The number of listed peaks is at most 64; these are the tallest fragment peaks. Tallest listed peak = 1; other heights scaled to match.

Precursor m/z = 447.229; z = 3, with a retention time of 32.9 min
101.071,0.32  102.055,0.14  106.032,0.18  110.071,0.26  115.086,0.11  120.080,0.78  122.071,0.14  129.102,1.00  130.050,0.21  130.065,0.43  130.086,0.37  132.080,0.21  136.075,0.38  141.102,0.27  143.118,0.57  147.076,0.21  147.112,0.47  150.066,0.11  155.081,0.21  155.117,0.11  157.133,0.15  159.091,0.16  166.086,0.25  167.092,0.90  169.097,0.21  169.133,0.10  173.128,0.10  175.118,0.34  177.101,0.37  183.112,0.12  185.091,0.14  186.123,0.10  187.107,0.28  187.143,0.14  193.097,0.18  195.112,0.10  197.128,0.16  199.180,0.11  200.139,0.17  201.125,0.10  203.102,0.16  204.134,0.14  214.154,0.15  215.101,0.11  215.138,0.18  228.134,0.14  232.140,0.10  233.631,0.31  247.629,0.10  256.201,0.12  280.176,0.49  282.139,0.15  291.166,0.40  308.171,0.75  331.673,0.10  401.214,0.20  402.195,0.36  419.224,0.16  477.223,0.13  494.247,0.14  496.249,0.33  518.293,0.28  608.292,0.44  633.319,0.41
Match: [+57.0215]-HLWNVDVQGSK
Probability: 60%
Alternative assignments: H[+57.0215]LWNVDVQGSK (confidence 15%)
The doubt is over which residue is modified.
Ions assigned for the leading candidate: y1-H2O = 129.10; a1 = 167.09; b2 = 308.17; a2 = 280.18; y1 = 147.11; b4 = 608.29; y6 = 633.32; y3 = 291.17; y1-NH3 = 130.09; y4-NH3 = 402.20; imm. Q = 101.07; y5 = 518.29; imm. H = 110.07; y4-H2O = 401.21; y4 = 419.22; imm. W = 159.09; b3 = 494.25; b3++ = 247.63

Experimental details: The protease here was trypsin. Fragmentation technique: HCD.